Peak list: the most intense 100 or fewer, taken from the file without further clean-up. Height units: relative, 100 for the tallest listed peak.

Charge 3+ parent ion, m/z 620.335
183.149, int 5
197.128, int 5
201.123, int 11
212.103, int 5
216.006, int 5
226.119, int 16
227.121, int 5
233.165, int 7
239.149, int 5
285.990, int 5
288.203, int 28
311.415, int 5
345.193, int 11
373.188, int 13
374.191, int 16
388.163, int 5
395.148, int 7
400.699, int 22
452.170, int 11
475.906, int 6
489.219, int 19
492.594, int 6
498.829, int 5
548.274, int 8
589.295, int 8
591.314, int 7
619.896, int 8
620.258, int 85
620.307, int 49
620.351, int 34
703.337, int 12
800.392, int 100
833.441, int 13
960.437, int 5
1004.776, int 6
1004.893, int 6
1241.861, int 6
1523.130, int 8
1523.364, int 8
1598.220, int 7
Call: SLVQYIELLPNADDIR
Reliability: 0.90
Modified residues: none
Calculated monoisotopic mass: 1857.9836 Da
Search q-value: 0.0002
Protein match: Exosome complex exonuclease DIS3 (DIS3, Q08162)
Species: Saccharomyces cerevisiae
Precursor neutral mass: 1857.983 Da
Residues the ladder does not order: S1-L2, V3-Y5, I6-E7, A12-D14, I15-R16
Fragment ions: 288.203 y2; 589.295 y5; 703.337 y6; 800.392 y7; 400.699 y7^2; 201.123 b2; 591.314 b5; 833.441 b7; 212.103 PN internal

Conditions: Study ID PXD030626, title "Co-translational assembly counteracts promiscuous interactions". Sampled organism(s): Saccharomyces cerevisiae. Conditions of this sample: material: affinity pull-down eluate. The protease here was trypsin. Acquisition was done on Orbitrap Fusion Lumos. The peak lists were processed by MaxQuant, which moves fragments of known charge to their 1+ m/z.